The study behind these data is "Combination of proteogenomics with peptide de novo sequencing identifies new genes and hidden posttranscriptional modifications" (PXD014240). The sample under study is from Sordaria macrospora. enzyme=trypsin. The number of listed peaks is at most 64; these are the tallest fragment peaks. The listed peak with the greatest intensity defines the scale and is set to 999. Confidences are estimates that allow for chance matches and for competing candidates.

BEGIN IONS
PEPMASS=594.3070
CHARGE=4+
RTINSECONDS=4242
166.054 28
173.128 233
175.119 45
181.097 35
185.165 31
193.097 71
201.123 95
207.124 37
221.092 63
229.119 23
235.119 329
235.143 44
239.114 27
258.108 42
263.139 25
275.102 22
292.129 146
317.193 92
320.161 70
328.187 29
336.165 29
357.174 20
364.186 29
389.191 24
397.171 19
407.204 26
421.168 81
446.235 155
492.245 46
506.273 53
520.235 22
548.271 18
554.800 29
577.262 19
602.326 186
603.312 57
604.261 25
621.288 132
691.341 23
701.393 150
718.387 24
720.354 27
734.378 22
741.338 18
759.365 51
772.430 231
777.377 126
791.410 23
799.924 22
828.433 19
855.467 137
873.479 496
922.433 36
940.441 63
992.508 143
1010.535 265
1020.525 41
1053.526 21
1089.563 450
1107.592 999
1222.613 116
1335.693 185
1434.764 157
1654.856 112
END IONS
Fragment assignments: [(175.12, "y1 +R"), (317.19, "y3 +AA"), (446.24, "y4 +E"), (602.33, "y6 +GV"), (701.39, "y7 +V"), (772.43, "y8 +A"), (873.48, "y9 +T"), (1010.54, "y10 +H"), (1107.59, "y11 +P"), (1222.61, "y12 +D"), (1335.69, "y13 +L"), (1434.76, "y14 +V"), (1654.86, "y16 +GY"), (201.12, "b2 +SL"), (364.19, "b3 +Y"), (492.25, "b4 +Q"), (621.29, "b5 +E"), (720.35, "b6 +V"), (777.38, "b7 +G"), (940.44, "b8 +Y"), (855.47, "y9-H2O"), (604.26, "b5-NH3"), (759.37, "b7-H2O"), (922.43, "b8-H2O"), (173.13, "a2"), (193.10, "internal-GY-CO"), (207.12, "internal-PH-CO"), (221.09, "internal-GY"), (229.12, "internal-EV"), (235.12, "internal-PH"), (235.14, "internal-YV-CO"), (239.11, "internal-HT"), (258.11, "internal-QE"), (263.14, "internal-YV"), (292.13, "internal-YQ"), (320.16, "internal-VGY"), (328.19, "internal-VLD"), (336.17, "internal-PHT"), (357.17, "internal-QEV"), (407.20, "internal-PHTA"), (421.17, "internal-YQE"), (506.27, "internal-PHTAV")]
Rank 1: SLYQEVGYVLDPHTAVGVEAAR (prob. 0.99)
Formula: C106H164N28O34 | Precursor error: +1.0 ppm | Bond coverage: 18 of 21 | Protein: Threonine synthase (SMACR_08873, A0A8S8ZFR0) | Position in protein: 446-467 | Measured neutral mass: 2373.199 Da | Residues whose order the peaks leave open: S1-L2, G17-V18